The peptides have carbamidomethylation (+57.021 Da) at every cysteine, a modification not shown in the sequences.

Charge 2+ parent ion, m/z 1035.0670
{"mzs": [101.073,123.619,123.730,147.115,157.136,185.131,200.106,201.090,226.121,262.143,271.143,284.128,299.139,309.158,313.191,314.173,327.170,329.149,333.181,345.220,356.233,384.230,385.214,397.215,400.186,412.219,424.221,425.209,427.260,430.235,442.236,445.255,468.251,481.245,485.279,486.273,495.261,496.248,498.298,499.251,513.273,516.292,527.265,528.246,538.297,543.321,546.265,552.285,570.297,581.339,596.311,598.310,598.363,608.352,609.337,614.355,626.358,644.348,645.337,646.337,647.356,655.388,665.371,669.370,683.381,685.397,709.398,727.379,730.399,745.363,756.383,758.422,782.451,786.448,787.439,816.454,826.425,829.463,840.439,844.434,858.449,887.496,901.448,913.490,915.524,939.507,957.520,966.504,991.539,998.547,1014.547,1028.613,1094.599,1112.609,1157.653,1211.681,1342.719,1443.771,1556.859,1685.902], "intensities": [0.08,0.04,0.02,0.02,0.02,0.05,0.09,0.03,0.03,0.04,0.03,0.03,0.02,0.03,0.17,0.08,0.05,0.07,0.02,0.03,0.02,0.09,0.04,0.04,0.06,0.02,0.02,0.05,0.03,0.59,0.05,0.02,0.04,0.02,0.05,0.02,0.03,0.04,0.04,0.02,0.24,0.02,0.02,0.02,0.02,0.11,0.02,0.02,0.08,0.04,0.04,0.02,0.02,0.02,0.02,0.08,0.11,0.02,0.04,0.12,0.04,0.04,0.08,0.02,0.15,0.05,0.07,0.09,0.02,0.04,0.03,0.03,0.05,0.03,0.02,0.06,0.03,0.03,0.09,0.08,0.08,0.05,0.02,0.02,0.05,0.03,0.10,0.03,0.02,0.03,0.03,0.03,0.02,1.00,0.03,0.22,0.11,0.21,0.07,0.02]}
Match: LAQAEITMVPQTTAALPADK, 0.99
Monoisotopic mass: 2068.0874 Da
Bond coverage: 17 of 19
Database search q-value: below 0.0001
Protein: Probable transcriptional regulatory protein MX635_13140 (MX635_13140, A0AAW8RE96)
Position in protein: 196-215
Order not fixed by the main ion series: L1-A2, P10-Q11
Ions assigned:
immonium Q: 101.073
y1: 147.115
a2: 157.136
b2: 185.131
int. AQ: 200.106
int. AE: 201.090
int. PQ: 226.121
y2: 262.143
int. AQA: 271.143
int. PAD: 284.128
int. PQT-H2O: 309.158
b3: 313.191
int. AEI: 314.173
int. PQT: 327.170
int. QAE: 329.149
y3: 333.181
a4: 356.233
b4: 384.230
int. LPAD: 397.215
int. AQAE: 400.186
y4: 430.235
int. QAEI: 442.236
int. ITMV: 445.255
a5: 485.279
b5-H2O: 495.261
b5-NH3: 496.248
b5: 513.273
y5: 543.321
int. PQTTAA: 570.297
a6: 598.363
b6-H2O: 608.352
b6-NH3: 609.337
y6: 614.355
b6: 626.358
y7: 685.397
b7-H2O: 709.398
y8: 786.448
b8-H2O: 840.439
b8: 858.449
y9: 887.496
b9-H2O: 939.507
b9: 957.520
y11-H2O: 1094.599
y11: 1112.609
y12: 1211.681
y13: 1342.719
y14: 1443.771
y15: 1556.859
y16: 1685.902

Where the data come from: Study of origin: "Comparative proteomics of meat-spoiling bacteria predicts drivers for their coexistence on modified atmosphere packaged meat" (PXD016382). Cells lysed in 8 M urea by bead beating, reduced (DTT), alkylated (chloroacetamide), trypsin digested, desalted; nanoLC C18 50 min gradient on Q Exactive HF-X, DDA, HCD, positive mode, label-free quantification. Conditions of this sample: material: bacterial cells; medium: meat simulation medium; time: exponential growth phase. Protease used: trypsin. For these measurements the instrument was Q Exactive HF-X and fragmentation was done by HCD.